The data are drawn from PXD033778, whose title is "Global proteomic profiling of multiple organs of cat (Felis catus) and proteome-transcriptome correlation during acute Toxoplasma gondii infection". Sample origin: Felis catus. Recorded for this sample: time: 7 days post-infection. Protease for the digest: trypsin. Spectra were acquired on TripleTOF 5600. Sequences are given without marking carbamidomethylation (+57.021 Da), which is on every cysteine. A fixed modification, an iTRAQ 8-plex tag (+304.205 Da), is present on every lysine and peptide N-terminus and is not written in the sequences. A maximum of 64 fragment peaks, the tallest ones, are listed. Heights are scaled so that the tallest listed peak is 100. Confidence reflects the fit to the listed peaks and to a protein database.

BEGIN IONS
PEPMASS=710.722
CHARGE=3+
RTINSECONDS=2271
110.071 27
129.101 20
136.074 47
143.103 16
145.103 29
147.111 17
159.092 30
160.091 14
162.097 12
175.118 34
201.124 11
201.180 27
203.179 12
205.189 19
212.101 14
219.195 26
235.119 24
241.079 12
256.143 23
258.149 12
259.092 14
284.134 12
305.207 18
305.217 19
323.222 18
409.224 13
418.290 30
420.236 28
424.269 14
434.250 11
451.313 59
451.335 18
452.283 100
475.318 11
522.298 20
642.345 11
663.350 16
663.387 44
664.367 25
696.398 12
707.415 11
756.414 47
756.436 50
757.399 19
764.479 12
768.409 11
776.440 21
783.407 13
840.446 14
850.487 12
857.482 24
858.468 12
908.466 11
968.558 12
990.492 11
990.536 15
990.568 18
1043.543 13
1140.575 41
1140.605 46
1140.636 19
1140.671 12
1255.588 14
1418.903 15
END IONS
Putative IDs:
#1 FPNLVDPWTPHLYAR - 99%
Calculated mass: 2129.1365 Da
Bonds covered: 8 of 14
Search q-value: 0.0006
Protein match: Condensin complex subunit 1 (NCAPD2, A0ABI7Y237)
Precursor neutral mass: 2129.144 Da
Peaks accounted for: 110.071 (H immonium), 136.074 (Y immonium), 159.092 (W immonium), 175.118 (y1), 409.224 (y3), 420.236 (y7-H2O²⁺), 452.283 (b1), 522.298 (y4), 642.345 (y5-NH3), 663.387 (b3), 756.414 (y6), 840.446 (y7-NH3), 990.568 (b6), 1043.543 (y8), 1140.605 (y9)